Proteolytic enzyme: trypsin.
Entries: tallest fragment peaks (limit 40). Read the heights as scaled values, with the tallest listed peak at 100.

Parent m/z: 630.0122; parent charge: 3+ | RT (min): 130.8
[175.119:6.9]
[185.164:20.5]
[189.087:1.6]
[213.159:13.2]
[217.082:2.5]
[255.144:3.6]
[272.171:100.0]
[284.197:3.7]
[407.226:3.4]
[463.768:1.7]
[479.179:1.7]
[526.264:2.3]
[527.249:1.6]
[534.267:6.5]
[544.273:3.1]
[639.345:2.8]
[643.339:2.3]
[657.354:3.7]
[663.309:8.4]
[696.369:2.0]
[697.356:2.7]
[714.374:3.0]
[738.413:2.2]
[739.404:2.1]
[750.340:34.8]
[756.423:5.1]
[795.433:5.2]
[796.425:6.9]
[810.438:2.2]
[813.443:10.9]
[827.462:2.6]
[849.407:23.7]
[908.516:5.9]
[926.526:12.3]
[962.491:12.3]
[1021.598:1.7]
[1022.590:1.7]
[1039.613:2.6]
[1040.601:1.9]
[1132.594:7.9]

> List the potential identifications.
LVATGTNVGIIVSEFDPR, near certain

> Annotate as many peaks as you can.
175.12 y1, 185.16 a2, 189.09 int. SE-CO, 213.16 b2, 217.08 int. SE, 255.14 y2-NH3, 272.17 y2, 284.20 b3, 479.18 int. SEFD, 534.27 y4, 639.35 b7-H2O, 657.35 b7, 663.31 y5, 738.41 b8-H2O, 750.34 y6, 756.42 b8, 795.43 b9-H2O, 796.43 b9-NH3, 813.44 b9, 849.41 y7, 908.52 b10-H2O, 926.53 b10, 962.49 y8, 1021.60 b11-H2O, 1022.59 b11-NH3, 1039.61 b11, 1132.59 y10

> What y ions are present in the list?
y1, y2, y4, y5, y6, y7, y8 and y10.